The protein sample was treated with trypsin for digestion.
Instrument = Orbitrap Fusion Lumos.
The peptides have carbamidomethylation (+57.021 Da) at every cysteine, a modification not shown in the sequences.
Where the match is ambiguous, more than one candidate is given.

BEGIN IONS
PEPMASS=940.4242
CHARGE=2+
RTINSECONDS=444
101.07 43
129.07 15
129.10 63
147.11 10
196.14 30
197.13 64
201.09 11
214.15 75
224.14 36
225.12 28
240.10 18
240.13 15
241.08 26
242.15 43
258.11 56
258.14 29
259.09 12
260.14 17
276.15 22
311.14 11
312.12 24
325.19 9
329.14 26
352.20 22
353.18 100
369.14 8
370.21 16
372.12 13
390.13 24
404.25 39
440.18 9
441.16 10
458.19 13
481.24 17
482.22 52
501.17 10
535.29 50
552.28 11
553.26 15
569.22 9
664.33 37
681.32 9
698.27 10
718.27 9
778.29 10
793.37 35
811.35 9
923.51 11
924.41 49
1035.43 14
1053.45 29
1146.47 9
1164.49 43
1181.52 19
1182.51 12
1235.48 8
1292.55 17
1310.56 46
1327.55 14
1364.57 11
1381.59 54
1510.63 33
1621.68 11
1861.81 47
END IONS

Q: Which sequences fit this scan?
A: QLQEAEQEMEEMKEK
Reliability: firm

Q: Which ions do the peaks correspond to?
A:
a1+ 101.07
y1-H2O+ 129.10
y1+ 147.11
int(EA) 201.09
a2+ 214.15
b2-H2O+ 224.14
b2-NH3+ 225.12
int(QE-H2O) 240.10
int(EE-H2O) 241.08
b2+ 242.15
int(QE) 258.11
y2-H2O+ 258.14
int(EE) 259.09
int(MK) 260.14
y2+ 276.15
int(QEA-H2O) 311.14
int(QEA) 329.14
b3-H2O+ 352.20
b3-NH3+ 353.18
b3+ 370.21
int(EME-H2O) 372.12
int(EME) 390.13
y3+ 404.25
int(QEAE) 458.19
b4-H2O+ 481.24
b4-NH3+ 482.22
y4+ 535.29
b5-H2O+ 552.28
b5-NH3+ 553.26
y5+ 664.33
b6-H2O+ 681.32
y6+ 793.37
y13-NH3++ 811.35
y7+ 924.41
y8-H2O+ 1035.43
y8+ 1053.45
y9-NH3+ 1164.49
y9+ 1181.52
y10-H2O+ 1292.55
y10+ 1310.56
b11-H2O+ 1327.55
y11-NH3+ 1364.57
y11+ 1381.59
y12+ 1510.63
y13-NH3+ 1621.68

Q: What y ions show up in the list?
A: y1, y2, y3, y4, y5, y6, y7, y8, y9, y10, y11 and y12.

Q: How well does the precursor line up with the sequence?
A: theoretical_mz=940.4242; error=0.0 ppm.

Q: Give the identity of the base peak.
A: Assignment for m/z 353.18: b3-NH3+, i.e. the first 3 residues (QLQ), charge 1+ after loss of ammonia.